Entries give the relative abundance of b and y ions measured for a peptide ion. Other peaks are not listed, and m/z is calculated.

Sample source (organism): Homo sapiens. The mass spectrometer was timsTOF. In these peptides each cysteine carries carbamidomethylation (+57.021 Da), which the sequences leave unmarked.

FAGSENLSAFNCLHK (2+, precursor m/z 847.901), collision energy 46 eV
276.134, 84 = b3
284.172, 100 = y2
363.166, 41 = b4
397.256, 45 = y3
492.209, 56 = b5
606.252, 47 = b6
671.329, 40 = y5
719.336, 50 = b7
818.398, 75 = y6
877.405, 21 = b9
889.435, 48 = y7
976.467, 47 = y8
1089.551, 60 = y9
1203.594, 55 = y10

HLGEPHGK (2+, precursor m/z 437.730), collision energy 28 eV
251.150, 43 = b2
341.193, 61 = y3
437.214, 79 = b4
438.246, 79 = y4
567.289, 67 = y5
624.310, 34 = y6
671.326, 65 = b6
737.394, 100 = y7

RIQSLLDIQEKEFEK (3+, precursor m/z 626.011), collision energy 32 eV
398.251, 32 = b3
413.743, 70 = b7++
423.224, 14 = y3
469.235, 100 = y7++
485.283, 32 = b4
525.777, 50 = y8++
598.367, 76 = b5
639.832, 90 = y10++
680.361, 15 = y5
727.404, 46 = b12++
809.404, 33 = y6
826.478, 90 = b7
865.460, 36 = b14++
937.463, 52 = y7
939.562, 35 = b8
1196.663, 22 = b10
1278.658, 47 = y10

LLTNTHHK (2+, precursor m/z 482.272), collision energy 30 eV
284.172, 43 = y2
421.231, 18 = y3
636.321, 42 = y5
680.373, 41 = b6
737.369, 100 = y6
850.453, 46 = y7

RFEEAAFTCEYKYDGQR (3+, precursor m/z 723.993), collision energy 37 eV
360.199, 18 = y3
433.219, 72 = b3
475.226, 38 = y4
476.730, 86 = b8++
562.262, 58 = b4
609.764, 69 = y9++
633.299, 54 = b5
638.289, 16 = y5
704.336, 100 = b6
766.384, 40 = y6
848.377, 36 = b13++
851.405, 69 = b7
905.891, 71 = b14++
929.448, 27 = y7
952.452, 61 = b8
1058.490, 74 = y8
1112.483, 20 = b9
1218.521, 16 = y9
1241.526, 32 = b10
1404.589, 38 = b11
1466.637, 17 = y11